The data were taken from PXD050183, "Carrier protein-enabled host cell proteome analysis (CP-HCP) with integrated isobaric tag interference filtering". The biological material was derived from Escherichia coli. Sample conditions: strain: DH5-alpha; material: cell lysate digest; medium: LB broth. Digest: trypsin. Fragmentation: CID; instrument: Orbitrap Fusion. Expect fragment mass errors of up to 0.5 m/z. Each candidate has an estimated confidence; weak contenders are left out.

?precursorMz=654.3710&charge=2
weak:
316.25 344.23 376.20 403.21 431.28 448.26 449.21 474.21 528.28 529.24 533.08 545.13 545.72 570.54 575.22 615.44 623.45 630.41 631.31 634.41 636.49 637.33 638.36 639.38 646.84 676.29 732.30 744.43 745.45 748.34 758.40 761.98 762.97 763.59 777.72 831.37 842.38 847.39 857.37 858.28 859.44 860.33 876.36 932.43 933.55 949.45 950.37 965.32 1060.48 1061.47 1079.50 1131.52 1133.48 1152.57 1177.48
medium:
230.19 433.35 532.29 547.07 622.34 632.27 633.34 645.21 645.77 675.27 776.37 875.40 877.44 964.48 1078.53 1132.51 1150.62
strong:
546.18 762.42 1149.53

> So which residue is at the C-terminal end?
K = lysine.

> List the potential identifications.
{"[+229.1629]-NSDETVGK[+229.1629]": "near certain"}

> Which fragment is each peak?
376.20 (y1), 433.35 (y2), 532.29 (y3), 633.34 (y4), 762.42 (y5), 877.44 (y6), 964.48 (y7), 344.23 (b1), 431.28 (b2), 546.18 (b3), 675.27 (b4), 776.37 (b5), 875.40 (b6), 932.43 (b7), 744.43 (y5-H2O), 859.44 (y6-H2O), 528.28 (b3-H2O), 857.37 (b6-H2O), 403.21 (a2), 847.39 (a6), 645.77 (precursor-H2O(2+)), 547.07 (b3 13C), 634.41 (y4 13C), 676.29 (b4 13C), 876.36 (b6 13C), 933.55 (b7 13C), 965.32 (y7 13C)

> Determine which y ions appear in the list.
y1, y2, y3, y4, y5, y6 and y7.

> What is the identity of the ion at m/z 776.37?
The signal at m/z 776.37 corresponds to b5, namely the first 5 residues (NSDET), charge 1+.

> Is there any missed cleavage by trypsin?
None were missed.